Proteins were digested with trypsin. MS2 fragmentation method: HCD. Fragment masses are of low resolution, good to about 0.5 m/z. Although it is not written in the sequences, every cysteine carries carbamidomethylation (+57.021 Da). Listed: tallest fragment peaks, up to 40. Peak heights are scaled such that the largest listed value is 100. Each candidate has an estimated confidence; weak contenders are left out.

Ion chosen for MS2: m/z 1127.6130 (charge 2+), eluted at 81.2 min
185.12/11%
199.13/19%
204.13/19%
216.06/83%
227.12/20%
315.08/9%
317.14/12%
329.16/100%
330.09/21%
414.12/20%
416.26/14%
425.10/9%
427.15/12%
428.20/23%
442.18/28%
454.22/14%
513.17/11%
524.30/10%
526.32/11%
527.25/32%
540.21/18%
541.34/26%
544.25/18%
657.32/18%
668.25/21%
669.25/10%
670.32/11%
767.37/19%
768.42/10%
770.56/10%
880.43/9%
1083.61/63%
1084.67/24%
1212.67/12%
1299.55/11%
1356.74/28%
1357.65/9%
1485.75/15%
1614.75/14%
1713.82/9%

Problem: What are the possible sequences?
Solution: {"SQLIVVEEGSEPSELIQVLGK": 0.99}

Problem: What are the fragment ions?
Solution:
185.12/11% ?
199.13/19% b2-NH3
204.13/19% y2
216.06/83% b2
227.12/20% ?
315.08/9% ?
317.14/12% y3
329.16/100% b3
330.09/21% ?
414.12/20% ?
416.26/14% y4
425.10/9% b4-NH3
427.15/12% ?
428.20/23% ?
442.18/28% b4
454.22/14% ?
513.17/11% ?
524.30/10% b5-NH3
526.32/11% y5-H2O
527.25/32% y5-NH3
540.21/18% ?
541.34/26% b5
544.25/18% y5
657.32/18% y6
668.25/21% ?
669.25/10% ?
670.32/11% ?
767.37/19% ?
768.42/10% ?
770.56/10% y7
880.43/9% b8-H2O
1083.61/63% y10
1084.67/24% y10 isotope
1212.67/12% y11
1299.55/11% y12
1356.74/28% y13
1357.65/9% y13 isotope
1485.75/15% y14
1614.75/14% y15
1713.82/9% y16

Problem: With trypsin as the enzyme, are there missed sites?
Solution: Count: 0.